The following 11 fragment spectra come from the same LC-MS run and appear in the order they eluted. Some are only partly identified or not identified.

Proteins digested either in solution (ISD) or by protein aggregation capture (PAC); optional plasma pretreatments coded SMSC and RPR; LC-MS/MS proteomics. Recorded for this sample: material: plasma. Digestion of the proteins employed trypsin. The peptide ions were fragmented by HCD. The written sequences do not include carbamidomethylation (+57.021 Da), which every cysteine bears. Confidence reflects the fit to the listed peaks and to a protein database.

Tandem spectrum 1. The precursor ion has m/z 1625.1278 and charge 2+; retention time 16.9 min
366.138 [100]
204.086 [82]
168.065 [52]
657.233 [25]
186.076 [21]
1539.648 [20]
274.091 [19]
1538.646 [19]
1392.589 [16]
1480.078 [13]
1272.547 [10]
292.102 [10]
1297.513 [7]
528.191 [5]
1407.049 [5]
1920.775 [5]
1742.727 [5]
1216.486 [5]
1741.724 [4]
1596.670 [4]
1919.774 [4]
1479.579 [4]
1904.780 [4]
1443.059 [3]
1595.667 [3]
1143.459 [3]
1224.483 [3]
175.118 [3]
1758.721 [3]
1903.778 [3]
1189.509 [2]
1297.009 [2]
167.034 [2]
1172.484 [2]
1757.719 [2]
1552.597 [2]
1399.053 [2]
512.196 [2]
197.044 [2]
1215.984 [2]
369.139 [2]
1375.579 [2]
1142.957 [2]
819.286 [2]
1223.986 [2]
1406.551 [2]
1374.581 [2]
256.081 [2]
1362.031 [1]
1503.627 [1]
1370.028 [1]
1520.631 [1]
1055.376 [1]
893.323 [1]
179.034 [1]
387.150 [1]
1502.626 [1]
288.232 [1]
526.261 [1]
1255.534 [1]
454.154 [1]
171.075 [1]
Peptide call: EEQYN[+2059.7349]STYR
Confidence: very likely, 90%
Close rivals: none
Precursor error: +0.4 ppm
Fragment assignments: HexNAc-2H2O = 168.07, y1 = 175.12, HexNAc-H2O = 186.08, HexNAc = 204.09, NeuAc-H2O = 274.09, NeuAc = 292.10, HexHexNAc = 366.14, b3-18 = 369.14, b3 = 387.15, HexHexNAcFuc = 512.20, y4 = 526.26, Hex2HexNAc = 528.19, HexHexNAcNeuAc = 657.23, Y0 = 1189.51, Y1 = 1392.59, Y1+Fuc = 1538.65, Y1+Fuc iso1 = 1539.65, Y2 = 1595.67, Y2 iso1 = 1596.67, Y2+Fuc = 1741.72, Y2+Fuc iso1 = 1742.73, Y3 = 1757.72, Y3 iso1 = 1758.72, Y4 = 1919.77, Y4 iso1 = 1920.78

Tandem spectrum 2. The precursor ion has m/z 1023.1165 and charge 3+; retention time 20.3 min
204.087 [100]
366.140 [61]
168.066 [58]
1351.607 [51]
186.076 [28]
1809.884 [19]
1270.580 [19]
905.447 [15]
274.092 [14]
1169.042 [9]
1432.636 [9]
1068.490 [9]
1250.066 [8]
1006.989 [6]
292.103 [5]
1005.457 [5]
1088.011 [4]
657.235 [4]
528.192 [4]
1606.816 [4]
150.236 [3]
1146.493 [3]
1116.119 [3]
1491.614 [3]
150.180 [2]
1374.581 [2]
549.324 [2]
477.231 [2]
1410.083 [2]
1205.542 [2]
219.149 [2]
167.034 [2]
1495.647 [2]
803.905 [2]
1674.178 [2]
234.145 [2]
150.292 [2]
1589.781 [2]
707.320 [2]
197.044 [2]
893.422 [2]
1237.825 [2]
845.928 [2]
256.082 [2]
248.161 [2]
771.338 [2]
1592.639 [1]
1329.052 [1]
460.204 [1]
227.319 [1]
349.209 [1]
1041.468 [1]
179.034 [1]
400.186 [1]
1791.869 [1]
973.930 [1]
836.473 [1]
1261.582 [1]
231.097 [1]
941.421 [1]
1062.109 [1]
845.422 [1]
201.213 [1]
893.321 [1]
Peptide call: FVEGSHNSTVSLTTK plus an N-glycan near 1461 Da; its composition is open
Confidence: very likely, 90%
Close rivals: none
Fragment assignments: HexNAc-2H2O = 168.07, HexNAc-H2O = 186.08, HexNAc = 204.09, a2 = 219.15, y2 = 248.16, y3 = 349.21, HexHexNAc = 366.14, Hex2HexNAc = 528.19, y5 = 549.32, b7 = 771.34, Y0^2+ = 803.91, y8 = 836.47, Y1^2+ = 905.45, b9-18 = 941.42, Y2^2+ = 1006.99, b10-17 = 1041.47, Y3^2+ = 1088.01, Y4^2+ = 1169.04, Y5^2+ = 1250.07, Y0 = 1606.82, Y1 = 1809.88

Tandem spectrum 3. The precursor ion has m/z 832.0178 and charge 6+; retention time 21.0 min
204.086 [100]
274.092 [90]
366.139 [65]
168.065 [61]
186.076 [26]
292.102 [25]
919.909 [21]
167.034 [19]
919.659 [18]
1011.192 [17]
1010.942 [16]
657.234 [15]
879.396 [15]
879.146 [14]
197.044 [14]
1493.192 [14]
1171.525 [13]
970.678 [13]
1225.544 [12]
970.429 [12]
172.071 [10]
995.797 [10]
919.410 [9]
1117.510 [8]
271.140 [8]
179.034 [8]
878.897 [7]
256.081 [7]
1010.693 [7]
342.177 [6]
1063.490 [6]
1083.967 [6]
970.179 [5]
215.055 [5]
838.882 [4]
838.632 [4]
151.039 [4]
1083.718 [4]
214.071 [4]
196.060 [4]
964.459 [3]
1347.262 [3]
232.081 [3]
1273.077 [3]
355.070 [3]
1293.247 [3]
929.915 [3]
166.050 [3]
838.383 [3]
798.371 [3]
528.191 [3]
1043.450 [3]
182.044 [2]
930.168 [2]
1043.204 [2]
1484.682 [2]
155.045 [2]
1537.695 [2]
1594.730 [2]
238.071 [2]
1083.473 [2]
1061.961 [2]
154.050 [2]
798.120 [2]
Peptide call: no confident match

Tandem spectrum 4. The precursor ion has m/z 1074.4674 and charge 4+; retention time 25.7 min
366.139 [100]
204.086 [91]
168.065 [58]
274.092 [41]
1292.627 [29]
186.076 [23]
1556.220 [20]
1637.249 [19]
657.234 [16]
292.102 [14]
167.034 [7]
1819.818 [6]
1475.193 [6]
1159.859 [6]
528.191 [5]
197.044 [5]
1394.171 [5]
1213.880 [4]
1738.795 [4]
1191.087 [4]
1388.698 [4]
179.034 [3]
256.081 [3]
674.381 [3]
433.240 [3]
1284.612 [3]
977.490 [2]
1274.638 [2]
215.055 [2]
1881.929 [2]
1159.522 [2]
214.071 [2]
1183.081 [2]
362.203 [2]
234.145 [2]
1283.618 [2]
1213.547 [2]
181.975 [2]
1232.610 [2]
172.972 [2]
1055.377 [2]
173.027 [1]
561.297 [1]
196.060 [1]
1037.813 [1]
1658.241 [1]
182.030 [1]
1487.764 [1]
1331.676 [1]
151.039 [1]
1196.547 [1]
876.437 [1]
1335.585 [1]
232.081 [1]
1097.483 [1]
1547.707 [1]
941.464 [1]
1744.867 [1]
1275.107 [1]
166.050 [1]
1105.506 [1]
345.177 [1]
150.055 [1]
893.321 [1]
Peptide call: NN[+1913.6770]ATVHEQVGGPSLTSDLQAQSK
Confidence: very likely, 90%
Close rivals: none
Precursor error: +0.4 ppm
Fragment assignments: HexNAc-2H2O = 168.07, HexNAc-H2O = 186.08, HexNAc = 204.09, y2 = 234.15, NeuAc-H2O = 274.09, NeuAc = 292.10, y3-17 = 345.18, y3 = 362.20, HexHexNAc = 366.14, y4 = 433.24, Hex2HexNAc = 528.19, y5 = 561.30, HexHexNAcNeuAc = 657.23, y6 = 674.38, y8 = 876.44, y18^2+ = 941.46, y9 = 977.49, Y4^3+ = 1037.81, Y0^2+ = 1191.09, Y1^2+ = 1292.63, y13 = 1331.68, y14 = 1388.70, Y2^2+ = 1394.17, Y3^2+ = 1475.19, y15 = 1487.76, Y4^2+ = 1556.22, Y5^2+ = 1637.25, y17 = 1744.87, y18 = 1881.93

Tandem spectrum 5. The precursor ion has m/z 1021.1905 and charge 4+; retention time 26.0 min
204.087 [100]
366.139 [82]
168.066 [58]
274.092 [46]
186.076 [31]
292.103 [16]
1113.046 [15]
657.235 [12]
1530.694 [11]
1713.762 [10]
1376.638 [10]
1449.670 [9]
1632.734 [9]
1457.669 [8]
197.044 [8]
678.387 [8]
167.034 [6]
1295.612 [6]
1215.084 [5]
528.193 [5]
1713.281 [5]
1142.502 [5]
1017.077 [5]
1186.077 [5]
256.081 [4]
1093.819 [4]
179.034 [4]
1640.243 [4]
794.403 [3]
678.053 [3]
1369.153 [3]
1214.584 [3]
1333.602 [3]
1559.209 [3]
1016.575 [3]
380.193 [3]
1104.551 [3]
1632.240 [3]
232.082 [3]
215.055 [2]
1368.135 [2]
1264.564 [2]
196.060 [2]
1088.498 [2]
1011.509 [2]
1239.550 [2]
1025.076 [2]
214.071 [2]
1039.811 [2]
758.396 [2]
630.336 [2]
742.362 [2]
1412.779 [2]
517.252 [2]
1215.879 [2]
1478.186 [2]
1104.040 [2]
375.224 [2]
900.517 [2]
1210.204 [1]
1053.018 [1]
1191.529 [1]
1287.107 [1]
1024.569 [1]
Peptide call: ELHHLQEQN[+2059.7349]VSNAFLDK
Confidence: very likely, 90%
Close rivals: none
Precursor error: +0.3 ppm
Fragment assignments: HexNAc-2H2O = 168.07, HexNAc-H2O = 186.08, HexNAc = 204.09, NeuAc-H2O = 274.09, NeuAc = 292.10, HexHexNAc = 366.14, y3 = 375.22, b3 = 380.19, b4 = 517.25, Hex2HexNAc = 528.19, b5 = 630.34, HexHexNAcNeuAc = 657.24, b6 = 758.40, y7 = 794.40, Y0^2+ = 1011.51, Y1^2+ = 1113.05, Y1+Fuc^2+ = 1186.08, Y2^2+ = 1214.58, Y2^2+ iso1 = 1215.08, Y3^2+ = 1295.61, Y4^2+ = 1376.64, Y5^2+ = 1457.67

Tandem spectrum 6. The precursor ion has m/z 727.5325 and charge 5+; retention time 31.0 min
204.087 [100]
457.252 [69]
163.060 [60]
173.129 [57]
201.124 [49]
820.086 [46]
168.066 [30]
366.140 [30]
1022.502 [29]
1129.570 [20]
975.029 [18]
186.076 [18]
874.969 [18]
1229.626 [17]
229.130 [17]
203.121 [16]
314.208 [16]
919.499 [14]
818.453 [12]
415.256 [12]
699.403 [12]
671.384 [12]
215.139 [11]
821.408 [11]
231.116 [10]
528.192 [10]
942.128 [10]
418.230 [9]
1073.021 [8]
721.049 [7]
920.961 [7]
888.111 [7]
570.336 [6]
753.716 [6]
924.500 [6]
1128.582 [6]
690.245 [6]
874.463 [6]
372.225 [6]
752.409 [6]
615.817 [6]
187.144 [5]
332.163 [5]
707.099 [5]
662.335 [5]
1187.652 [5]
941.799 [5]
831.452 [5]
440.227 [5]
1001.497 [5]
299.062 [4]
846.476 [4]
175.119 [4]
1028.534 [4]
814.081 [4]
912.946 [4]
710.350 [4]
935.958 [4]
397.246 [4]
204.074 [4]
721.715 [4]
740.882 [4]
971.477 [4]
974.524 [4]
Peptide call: TVLTPATNHMGN[+1378.4757]VTFTIPANR
Confidence: very likely, 90%
Close rivals: none
Precursor error: -0.7 ppm
Fragment assignments: HexNAc-2H2O = 168.07, a2 = 173.13, y1 = 175.12, HexNAc-H2O = 186.08, int(LT-28) = 187.14, b2 = 201.12, HexNAc = 204.09, int(LT) = 215.14, y4^2+ = 229.13, b3 = 314.21, HexHexNAc = 366.14, b4-18 = 397.25, b4 = 415.26, y4-17 = 440.23, y4 = 457.25, Hex2HexNAc = 528.19, y5 = 570.34, y6 = 671.38, b14-18^2+ = 710.35, y7 = 818.45, Y1^3+ = 820.09, y8 = 919.50, y17^2+ = 920.96, Y3^3+ = 941.80, Y3^3+ iso1 = 942.13, y18^2+ = 971.48, Y1^2+ = 1229.63

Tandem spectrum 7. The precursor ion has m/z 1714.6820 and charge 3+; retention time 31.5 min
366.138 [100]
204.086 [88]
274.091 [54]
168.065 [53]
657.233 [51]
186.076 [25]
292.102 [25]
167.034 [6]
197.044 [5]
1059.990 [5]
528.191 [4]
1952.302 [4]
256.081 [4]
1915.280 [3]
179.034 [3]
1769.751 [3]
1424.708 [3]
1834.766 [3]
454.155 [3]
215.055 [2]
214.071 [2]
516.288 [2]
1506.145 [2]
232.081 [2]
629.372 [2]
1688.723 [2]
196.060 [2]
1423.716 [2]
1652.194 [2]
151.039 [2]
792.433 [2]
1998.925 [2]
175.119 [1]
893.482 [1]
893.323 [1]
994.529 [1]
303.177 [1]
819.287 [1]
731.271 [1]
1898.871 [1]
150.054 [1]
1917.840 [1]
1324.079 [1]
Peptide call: no peptide assigned

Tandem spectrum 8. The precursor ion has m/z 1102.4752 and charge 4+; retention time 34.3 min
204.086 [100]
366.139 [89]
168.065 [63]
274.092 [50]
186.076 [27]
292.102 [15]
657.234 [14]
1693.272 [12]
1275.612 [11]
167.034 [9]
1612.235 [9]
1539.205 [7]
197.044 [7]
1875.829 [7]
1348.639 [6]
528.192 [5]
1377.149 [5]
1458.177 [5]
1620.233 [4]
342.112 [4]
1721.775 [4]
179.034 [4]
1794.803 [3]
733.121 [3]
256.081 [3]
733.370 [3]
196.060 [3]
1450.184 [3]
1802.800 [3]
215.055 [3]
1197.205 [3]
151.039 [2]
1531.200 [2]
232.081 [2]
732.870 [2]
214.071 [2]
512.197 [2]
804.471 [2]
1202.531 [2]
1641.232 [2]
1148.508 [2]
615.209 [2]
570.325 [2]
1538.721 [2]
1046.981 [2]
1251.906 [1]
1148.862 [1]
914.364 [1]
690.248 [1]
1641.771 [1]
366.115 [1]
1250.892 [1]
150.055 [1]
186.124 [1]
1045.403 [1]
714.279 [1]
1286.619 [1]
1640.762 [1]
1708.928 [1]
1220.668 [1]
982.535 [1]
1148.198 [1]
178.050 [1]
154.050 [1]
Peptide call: LAGKPTHVN[+2059.7349]VSVVMAEVDGTCY
Confidence: very likely, 90%
Close rivals: none
Precursor error: +0.4 ppm
Fragment assignments: HexNAc-2H2O = 168.07, HexNAc-H2O = 186.08, int(GK) = 186.12, HexNAc = 204.09, NeuAc-H2O = 274.09, NeuAc = 292.10, y2 = 342.11, HexHexNAc = 366.14, HexHexNAcFuc = 512.20, Hex2HexNAc = 528.19, y5 = 615.21, HexHexNAcNeuAc = 657.23, y6 = 714.28, b8 = 804.47, y8 = 914.36, y9 = 1045.40, Y1^2+ = 1275.61, Y1+Fuc^2+ = 1348.64, Y2^2+ = 1377.15, Y2+Fuc^2+ = 1450.18, Y3^2+ = 1458.18, Y4^2+ = 1539.21, Y5^2+ = 1620.23

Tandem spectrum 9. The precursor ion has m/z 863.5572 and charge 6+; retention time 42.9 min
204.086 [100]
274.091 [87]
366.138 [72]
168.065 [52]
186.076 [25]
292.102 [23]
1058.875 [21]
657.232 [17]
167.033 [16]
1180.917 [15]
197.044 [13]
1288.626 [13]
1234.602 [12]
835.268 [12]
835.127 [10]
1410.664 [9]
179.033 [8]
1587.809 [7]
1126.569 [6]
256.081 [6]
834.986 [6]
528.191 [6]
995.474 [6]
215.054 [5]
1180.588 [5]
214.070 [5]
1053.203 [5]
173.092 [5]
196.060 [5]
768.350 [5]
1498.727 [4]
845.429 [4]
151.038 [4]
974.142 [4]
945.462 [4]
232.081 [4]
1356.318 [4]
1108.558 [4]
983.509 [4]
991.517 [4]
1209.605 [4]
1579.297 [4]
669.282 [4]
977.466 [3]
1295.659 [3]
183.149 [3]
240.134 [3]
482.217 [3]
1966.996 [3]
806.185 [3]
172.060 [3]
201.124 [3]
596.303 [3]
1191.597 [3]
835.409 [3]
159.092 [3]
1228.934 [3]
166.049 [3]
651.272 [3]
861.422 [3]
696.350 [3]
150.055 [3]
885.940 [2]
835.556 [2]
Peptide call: ESVTDHVNLITPLEKPLQN[+2204.7724]FTLCFR
Confidence: very likely, 90%
Close rivals: none
Precursor error: -0.0 ppm
Fragment assignments: HexNAc-2H2O = 168.07, HexNAc-H2O = 186.08, int(VT) = 201.12, HexNAc = 204.09, NeuAc-H2O = 274.09, NeuAc = 292.10, HexHexNAc = 366.14, y3 = 482.22, Hex2HexNAc = 528.19, b11-18^2+ = 596.30, b6-18 = 651.27, HexHexNAcNeuAc = 657.23, b6 = 669.28, y5 = 696.35, b7 = 768.35, b9-18 = 977.47, b9 = 995.47, Y1^3+ = 1058.88, b10 = 1108.56, Y2^3+ = 1126.57, y9-18 = 1180.59, b11-18 = 1191.60, b11 = 1209.61, Y4^3+ = 1234.60, Y5^3+ = 1288.63, y10 = 1295.66, Y1^2+ = 1587.81

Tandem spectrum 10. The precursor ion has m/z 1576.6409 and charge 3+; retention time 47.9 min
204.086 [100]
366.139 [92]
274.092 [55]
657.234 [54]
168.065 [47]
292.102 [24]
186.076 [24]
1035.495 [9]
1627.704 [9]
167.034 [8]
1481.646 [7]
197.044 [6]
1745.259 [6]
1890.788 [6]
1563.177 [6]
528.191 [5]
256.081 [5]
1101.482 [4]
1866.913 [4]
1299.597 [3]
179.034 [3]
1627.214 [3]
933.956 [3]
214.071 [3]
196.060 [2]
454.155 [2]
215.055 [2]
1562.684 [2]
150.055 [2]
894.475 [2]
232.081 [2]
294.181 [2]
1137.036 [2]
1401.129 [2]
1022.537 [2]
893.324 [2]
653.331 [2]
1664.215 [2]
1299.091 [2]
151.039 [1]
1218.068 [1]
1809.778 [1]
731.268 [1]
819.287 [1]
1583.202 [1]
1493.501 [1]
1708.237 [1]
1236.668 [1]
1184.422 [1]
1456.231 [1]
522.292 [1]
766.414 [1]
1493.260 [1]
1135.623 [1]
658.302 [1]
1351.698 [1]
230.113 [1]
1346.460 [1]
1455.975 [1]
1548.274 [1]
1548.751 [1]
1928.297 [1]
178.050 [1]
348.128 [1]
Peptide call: LGACN[+2861.0001]DTLQQLMEVFK
Confidence: very likely, 90%
Close rivals: none
Precursor error: -0.2 ppm
Fragment assignments: HexNAc-2H2O = 168.07, HexNAc-H2O = 186.08, HexNAc = 204.09, NeuAc-H2O = 274.09, NeuAc = 292.10, y2 = 294.18, HexHexNAc = 366.14, y4 = 522.29, Hex2HexNAc = 528.19, y5 = 653.33, HexHexNAcNeuAc = 657.23, y6 = 766.41, y7 = 894.48, Y0^2+ = 933.96, y8 = 1022.54, Y1^2+ = 1035.50, b10 = 1101.48, y9 = 1135.62, Y2^2+ = 1137.04, Y3^2+ = 1218.07, y10 = 1236.67, Y4^2+ = 1299.09, Y4^2+ iso1 = 1299.60, y11 = 1351.70, Y0 = 1866.91

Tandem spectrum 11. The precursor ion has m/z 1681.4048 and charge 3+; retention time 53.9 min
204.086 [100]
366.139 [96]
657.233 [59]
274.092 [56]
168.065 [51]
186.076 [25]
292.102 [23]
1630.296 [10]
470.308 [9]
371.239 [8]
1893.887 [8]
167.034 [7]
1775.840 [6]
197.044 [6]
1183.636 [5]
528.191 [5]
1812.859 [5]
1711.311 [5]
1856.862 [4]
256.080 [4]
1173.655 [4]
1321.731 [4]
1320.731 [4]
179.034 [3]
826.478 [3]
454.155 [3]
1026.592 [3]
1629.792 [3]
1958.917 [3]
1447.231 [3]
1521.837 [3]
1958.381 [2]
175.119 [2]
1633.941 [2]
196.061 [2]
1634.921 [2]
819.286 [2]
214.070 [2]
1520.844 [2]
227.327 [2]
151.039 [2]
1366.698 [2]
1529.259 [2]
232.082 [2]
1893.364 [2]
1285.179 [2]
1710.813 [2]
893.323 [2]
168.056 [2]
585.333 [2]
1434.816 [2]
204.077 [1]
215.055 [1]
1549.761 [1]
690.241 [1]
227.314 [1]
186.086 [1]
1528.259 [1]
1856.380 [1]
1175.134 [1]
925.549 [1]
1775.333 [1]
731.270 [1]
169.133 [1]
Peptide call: VSNQTLSLFFTVLQDVPVR with an N-glycan of about 2879 Da, composition not settled
Confidence: very likely, 90%
Close rivals: none
Fragment assignments: HexNAc-2H2O = 168.07, y1 = 175.12, HexNAc-H2O = 186.08, HexNAc = 204.09, NeuAc-H2O = 274.09, NeuAc = 292.10, HexHexNAc = 366.14, y3 = 371.24, y4 = 470.31, Hex2HexNAc = 528.19, y5 = 585.33, HexHexNAcNeuAc = 657.23, y7 = 826.48, y8 = 925.55, y9 = 1026.59, y10 = 1173.66, Y1^2+ = 1183.64, Y2^2+ = 1285.18, y11 = 1320.73, y11 iso1 = 1321.73, Y4^2+ = 1447.23, y13 = 1520.84, y13 iso1 = 1521.84, Y5^2+ = 1528.26, y14 = 1633.94